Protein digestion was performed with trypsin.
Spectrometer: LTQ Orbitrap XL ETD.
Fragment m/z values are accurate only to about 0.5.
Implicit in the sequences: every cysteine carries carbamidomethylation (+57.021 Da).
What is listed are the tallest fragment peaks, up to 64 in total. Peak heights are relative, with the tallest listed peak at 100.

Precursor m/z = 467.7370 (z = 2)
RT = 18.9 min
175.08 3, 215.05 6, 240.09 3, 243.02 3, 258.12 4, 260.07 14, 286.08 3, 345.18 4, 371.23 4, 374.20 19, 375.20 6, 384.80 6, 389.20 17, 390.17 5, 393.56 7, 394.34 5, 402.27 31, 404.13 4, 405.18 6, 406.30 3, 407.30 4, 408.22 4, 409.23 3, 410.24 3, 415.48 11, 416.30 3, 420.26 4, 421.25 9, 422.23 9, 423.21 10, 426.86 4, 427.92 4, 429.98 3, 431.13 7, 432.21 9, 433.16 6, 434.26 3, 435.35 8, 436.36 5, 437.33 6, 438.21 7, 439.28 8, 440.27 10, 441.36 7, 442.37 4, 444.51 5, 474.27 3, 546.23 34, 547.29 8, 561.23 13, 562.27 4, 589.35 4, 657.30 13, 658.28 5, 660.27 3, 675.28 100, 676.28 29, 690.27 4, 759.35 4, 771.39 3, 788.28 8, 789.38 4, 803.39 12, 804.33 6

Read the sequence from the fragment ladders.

The precursor, m/z 467.7370 with charge state 2+, has neutral mass 933.459 Da.

y series, C-terminal residue first, counted from water plus a proton (19.018):
y ion 374.20: +355.18 = a stretch of undetermined residues
y ion 546.23: +172.03 = tentatively A + T, or D + G, order unknown
y ion 675.28: +129.05 = E
y ion 803.39: +128.11 = K/Q
End of the y ladder to MH+: 131.08 = M

b series, read from the N-terminus, beginning at a proton (1.007):
b2 260.07: +259.06 = tentatively C(+57.02) + V, or K/Q + M, order unknown
b3 389.20: +129.13 = E
b5 561.23: +172.03 = tentatively A + T, or D + G, order unknown
b6 660.27: +99.04 = V
b7 788.28: +128.01 = K/Q
Step from the last b ion to MH+ less water: 128.18 = K/Q

Combined: M(K/Q)E<172.03>V(K/Q)(K/Q). These steps give only the mass of each gap.

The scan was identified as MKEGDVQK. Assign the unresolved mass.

172.03 = GD (calculated 172.048)
Whole peptide: calculated 933.459 Da, measured 933.459.

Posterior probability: 99%
Explained peaks: b2-NH3 (243.02), y2-NH3 (258.12), b2 (260.07), b3-H2O (371.23), y3 (374.20), y3 M+1 (375.20), b3 (389.20), b3 M+1 (390.17), y7++ (402.27), y5 (546.23), y5 M+1 (547.29), b5 (561.23), b5 M+1 (562.27), y6-H2O (657.30), b6 (660.27), y6 (675.28), y6 M+1 (676.28), b7-NH3 (771.39), b7 (788.28), b7 M+1 (789.38), y7 (803.39), y7 M+1 (804.33)